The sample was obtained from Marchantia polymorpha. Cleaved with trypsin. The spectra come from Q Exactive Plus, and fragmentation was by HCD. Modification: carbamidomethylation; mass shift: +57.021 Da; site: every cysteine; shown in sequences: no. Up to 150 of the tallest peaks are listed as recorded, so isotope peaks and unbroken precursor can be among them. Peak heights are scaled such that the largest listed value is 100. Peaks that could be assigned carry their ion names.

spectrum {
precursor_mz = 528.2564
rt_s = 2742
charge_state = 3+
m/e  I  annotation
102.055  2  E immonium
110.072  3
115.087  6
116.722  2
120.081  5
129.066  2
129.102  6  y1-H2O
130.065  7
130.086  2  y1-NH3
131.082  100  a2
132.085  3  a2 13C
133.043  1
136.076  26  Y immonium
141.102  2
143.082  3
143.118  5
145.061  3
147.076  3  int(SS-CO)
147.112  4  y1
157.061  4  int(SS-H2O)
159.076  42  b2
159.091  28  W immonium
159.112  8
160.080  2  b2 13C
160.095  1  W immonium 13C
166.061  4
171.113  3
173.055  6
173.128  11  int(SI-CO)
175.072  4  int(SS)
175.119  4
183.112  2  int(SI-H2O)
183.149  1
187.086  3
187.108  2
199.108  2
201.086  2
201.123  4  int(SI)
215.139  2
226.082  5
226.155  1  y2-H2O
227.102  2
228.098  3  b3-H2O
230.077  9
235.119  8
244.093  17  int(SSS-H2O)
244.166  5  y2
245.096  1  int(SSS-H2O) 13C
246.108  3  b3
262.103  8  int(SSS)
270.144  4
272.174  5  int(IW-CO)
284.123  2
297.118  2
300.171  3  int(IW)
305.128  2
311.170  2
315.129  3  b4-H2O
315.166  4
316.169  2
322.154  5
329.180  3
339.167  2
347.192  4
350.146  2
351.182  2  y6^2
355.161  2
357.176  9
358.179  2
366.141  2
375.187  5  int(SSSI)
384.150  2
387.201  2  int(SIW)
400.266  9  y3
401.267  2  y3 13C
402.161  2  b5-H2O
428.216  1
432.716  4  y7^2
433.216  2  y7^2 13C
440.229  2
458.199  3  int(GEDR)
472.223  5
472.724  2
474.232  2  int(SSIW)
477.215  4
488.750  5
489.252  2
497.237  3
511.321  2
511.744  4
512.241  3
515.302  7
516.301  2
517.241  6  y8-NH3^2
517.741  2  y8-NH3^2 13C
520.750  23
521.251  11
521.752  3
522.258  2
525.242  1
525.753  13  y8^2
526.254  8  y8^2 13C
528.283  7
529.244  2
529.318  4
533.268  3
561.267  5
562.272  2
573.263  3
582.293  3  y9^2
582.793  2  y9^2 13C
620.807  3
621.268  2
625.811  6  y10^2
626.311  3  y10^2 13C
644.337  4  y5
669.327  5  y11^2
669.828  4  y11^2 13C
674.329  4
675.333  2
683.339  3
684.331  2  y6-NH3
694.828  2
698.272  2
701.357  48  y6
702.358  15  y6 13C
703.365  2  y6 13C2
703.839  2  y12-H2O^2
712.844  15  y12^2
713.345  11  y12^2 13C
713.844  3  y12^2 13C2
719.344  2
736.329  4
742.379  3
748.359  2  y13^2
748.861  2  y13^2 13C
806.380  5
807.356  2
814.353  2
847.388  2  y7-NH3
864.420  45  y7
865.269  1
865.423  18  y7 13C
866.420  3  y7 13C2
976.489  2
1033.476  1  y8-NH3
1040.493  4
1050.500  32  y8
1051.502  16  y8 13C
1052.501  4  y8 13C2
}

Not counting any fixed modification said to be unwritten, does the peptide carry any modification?
Modifications to report: none.

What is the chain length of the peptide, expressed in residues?
Length: 14 residues.

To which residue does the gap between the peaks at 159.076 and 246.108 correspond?
Delta = 87.032; match: serine (S) (residue mass 87.032).

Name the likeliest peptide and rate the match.
SASSSIWYGEDRPK 99%

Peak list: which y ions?
y1, y2, y3, y5, y6, y7, y8, y9, y10, y11, y12 and y13.

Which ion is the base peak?
Peak at m/z 131.082, assigned a2: the first 2 residues (SA), charge 1+, minus CO.